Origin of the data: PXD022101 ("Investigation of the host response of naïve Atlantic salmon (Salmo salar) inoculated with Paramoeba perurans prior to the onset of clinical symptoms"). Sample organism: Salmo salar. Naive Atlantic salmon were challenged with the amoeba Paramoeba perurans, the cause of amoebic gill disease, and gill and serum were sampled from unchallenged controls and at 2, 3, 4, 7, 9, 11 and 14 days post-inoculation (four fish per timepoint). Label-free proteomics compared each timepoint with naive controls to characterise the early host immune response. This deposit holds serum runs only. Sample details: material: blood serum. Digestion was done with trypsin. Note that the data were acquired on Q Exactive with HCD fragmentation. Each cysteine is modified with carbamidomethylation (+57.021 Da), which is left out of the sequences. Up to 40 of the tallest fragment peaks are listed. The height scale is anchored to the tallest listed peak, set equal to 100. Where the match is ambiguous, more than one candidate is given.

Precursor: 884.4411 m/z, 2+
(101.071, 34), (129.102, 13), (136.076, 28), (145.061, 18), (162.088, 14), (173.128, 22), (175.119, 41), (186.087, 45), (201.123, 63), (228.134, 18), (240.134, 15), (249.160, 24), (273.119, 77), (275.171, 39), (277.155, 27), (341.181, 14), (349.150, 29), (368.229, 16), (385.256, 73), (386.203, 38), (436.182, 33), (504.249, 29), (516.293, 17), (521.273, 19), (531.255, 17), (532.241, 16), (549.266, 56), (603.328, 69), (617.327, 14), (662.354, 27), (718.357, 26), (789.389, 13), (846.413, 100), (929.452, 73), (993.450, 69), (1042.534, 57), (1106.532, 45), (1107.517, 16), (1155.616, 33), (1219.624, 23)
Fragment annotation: 101.071 Imm-Q | 136.076 Imm-Y | 145.061 int(SG) | 173.128 a2 | 175.119 y1 | 186.087 int(GQ) | 201.123 b2 | 240.134 b3-H2O | 249.160 int(YL-CO) | 273.119 int(SGQ) | 277.155 int(YL) | 349.150 int(GQY) | 368.229 y3-NH3 | 385.256 y3 | 386.203 b4 | 436.182 int(SGQY) | 516.293 y4 | 521.273 a5 | 531.255 b5-H2O | 532.241 b5-NH3 | 549.266 b5 | 603.328 y5 | 662.354 b6 | 718.357 y6 | 789.389 y7 | 846.413 y8 | 929.452 y9-CH4SO | 993.450 y9 | 1042.534 y10-CH4SO | 1106.532 y10 | 1155.616 y11-CH4SO | 1219.624 y11
Top hit: ISGQYLIM(ox)GADSMPIR
Reliability: near certain, 99%
Modified residues: oxidation on M8
Chemical formula: C76H126N20O24S2
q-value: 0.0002
Protein match: Complement C5 isoform X1 (c5, A0A1S3PRG9)
Position in protein: 1628-1643
Species: Salmo salar